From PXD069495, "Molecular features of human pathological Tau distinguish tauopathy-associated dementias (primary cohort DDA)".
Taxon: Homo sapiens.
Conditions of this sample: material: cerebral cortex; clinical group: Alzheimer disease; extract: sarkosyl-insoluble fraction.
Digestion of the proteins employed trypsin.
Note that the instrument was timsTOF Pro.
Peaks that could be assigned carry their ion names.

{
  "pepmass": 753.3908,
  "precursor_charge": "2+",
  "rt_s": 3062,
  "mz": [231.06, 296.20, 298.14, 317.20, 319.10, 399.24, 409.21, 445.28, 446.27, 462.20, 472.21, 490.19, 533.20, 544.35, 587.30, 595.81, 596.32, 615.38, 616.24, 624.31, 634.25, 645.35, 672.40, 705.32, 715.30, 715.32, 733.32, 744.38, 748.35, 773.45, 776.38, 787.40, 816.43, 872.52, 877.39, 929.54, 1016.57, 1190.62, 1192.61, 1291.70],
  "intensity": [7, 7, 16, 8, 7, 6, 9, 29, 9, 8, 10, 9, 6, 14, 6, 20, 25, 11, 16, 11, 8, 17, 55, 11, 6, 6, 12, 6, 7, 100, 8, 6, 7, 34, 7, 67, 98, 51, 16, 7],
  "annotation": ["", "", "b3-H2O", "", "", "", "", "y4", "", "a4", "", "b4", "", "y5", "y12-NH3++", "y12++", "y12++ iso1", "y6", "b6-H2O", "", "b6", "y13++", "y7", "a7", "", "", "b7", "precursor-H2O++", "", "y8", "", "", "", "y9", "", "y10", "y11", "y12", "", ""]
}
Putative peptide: N[+0.9840]TVC[+71.0371]SGVTGAVNLAK - firm
Mods: deamidation on N1 and propionamide on C4; Calculated monoisotopic mass: 1504.7555 Da; Cleavages seen: 10 of 14; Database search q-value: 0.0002; Protein match: Perilipin-4 (PLIN4, Q96Q06); Residues: 368-382; Species: Homo sapiens; Residues the ladder does not order: N1-T2, N12-K15